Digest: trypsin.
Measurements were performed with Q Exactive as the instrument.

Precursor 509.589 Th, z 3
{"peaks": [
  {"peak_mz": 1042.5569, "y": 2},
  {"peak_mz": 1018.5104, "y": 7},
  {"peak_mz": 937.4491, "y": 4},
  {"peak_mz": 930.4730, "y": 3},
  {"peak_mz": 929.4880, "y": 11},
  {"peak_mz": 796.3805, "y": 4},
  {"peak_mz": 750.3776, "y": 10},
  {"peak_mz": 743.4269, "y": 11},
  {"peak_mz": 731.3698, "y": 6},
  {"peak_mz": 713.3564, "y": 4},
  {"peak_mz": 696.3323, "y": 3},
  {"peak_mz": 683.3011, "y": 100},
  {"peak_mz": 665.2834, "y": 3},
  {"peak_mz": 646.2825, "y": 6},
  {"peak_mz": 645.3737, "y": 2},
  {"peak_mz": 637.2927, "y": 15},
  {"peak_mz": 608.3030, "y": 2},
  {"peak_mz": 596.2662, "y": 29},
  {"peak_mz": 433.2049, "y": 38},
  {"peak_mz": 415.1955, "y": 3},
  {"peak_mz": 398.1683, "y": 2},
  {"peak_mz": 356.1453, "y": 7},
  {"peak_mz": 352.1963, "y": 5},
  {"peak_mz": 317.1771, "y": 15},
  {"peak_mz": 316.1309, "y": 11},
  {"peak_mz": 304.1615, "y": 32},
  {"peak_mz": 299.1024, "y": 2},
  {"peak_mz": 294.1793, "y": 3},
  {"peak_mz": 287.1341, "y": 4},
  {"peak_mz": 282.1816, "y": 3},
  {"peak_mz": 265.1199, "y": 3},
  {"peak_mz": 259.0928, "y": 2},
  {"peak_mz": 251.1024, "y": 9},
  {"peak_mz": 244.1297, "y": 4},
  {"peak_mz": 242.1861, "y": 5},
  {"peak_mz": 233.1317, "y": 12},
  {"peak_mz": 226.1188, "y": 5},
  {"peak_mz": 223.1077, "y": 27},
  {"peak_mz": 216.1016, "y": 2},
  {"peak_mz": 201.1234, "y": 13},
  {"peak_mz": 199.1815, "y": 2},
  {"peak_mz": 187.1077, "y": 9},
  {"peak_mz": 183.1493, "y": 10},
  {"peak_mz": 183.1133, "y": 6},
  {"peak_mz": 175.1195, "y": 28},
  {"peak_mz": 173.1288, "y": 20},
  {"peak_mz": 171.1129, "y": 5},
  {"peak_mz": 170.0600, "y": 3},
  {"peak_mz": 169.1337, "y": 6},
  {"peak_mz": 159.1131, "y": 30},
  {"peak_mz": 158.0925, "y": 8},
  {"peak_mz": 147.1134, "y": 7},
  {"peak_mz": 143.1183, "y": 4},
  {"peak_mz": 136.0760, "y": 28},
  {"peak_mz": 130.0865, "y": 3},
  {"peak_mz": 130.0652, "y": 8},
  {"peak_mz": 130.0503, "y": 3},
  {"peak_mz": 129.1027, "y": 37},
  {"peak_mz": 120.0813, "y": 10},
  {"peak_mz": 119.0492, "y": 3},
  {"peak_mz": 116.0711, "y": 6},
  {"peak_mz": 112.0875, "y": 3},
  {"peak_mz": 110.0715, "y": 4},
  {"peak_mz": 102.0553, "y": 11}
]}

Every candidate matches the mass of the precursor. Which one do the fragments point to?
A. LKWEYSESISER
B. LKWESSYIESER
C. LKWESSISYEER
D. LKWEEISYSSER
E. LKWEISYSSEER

The answer is C, LKWESSISYEER. Matched fragment ions of the b and y series: 3 for A, 5 for B, 8 for C, 3 for D and 4 for E.

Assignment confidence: very high
What each peak is: 175.12 y1, 304.16 y2, 433.20 y3, 596.27 y4, 683.30 y5, 796.38 y6, 242.19 b2, 731.37 b6, 158.09 y1-NH3, 287.13 y2-NH3, 415.20 y3-H2O, 665.28 y5-H2O, 713.36 b6-H2O, 173.13 int. SI-CO, 183.11 int. SI-H2O, 201.12 int. SI, 223.11 int. SY-CO, 251.10 int. SY, 259.09 int. EE, 316.13 int. WE, 102.06 Imm-E, 112.09 Imm-R-NH3, 136.08 Imm-Y